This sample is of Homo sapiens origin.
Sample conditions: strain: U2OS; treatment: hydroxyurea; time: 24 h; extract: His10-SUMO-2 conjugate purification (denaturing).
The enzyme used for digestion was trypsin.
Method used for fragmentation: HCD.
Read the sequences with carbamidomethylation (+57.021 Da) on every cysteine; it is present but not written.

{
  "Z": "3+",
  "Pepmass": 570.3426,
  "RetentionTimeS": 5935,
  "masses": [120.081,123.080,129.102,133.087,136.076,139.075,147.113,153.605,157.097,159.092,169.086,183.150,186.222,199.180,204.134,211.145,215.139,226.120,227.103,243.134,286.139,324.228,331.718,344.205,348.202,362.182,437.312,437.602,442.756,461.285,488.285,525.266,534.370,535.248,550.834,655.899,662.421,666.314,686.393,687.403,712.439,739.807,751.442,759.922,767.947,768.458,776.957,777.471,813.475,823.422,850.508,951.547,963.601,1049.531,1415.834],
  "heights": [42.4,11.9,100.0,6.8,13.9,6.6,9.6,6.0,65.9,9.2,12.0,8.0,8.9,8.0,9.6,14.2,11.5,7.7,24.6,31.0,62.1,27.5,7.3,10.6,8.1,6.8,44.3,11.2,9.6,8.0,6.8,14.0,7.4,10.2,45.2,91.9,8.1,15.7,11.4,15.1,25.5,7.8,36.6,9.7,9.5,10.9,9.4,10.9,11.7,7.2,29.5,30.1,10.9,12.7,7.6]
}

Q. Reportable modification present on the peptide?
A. Yes. Mods: carbamylation on the N-terminus.

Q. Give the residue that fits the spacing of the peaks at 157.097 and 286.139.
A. The gap equals 129.042 and corresponds to glutamate (E), which has a residue mass of 129.043.

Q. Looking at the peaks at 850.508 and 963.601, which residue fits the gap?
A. The peaks are 113.093 apart, matching leucine or isoleucine (L/I) with residue mass 113.084.

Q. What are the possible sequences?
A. (+43.01)-IEIPIHIVPHVTIGK
Probability correct: 0.99

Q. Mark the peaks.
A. y1 = 147.113, y2 = 204.134, y7 = 751.442, y8 = 850.508, y9 = 963.601, y10++ = 550.834, y12++ = 655.899, y12+++ = 437.602, y13++ = 712.439, y14++ = 776.957, b1 = 157.097, b2 = 286.139, y14-H2O++ = 767.947, y14-NH3++ = 768.458, a1 = 129.102, internal-IP-CO = 183.150, internal-IP = 211.145, internal-TI = 215.139, internal-EI = 243.134, internal-IPI = 324.228, internal-PIH = 348.202, internal-IPIH = 461.285